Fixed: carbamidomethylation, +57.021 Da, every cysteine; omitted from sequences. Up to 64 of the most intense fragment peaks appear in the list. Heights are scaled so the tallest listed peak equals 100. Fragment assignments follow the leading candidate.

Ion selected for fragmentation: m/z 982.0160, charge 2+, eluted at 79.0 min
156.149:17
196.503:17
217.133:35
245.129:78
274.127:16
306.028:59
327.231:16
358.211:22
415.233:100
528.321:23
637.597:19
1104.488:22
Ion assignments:
mz,ion
245.129,b2
358.211,b3
415.233,b4
528.321,b5
217.133,a2
Ranked matches:
#1 (+26)-FALGIFAINEAVESGDVGK: 40%

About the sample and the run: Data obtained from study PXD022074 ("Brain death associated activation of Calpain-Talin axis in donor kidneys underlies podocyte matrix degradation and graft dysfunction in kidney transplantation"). Sample origin: Homo sapiens. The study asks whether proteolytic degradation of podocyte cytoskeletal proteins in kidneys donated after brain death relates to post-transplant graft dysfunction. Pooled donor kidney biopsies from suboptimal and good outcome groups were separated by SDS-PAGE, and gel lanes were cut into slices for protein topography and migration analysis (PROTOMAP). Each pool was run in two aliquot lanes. Experimental condition: run type: fraction series; material: kidney cortex biopsy, pooled; fraction: gel slice 06. Digestion enzyme: trypsin. Spectra from Q Exactive HF.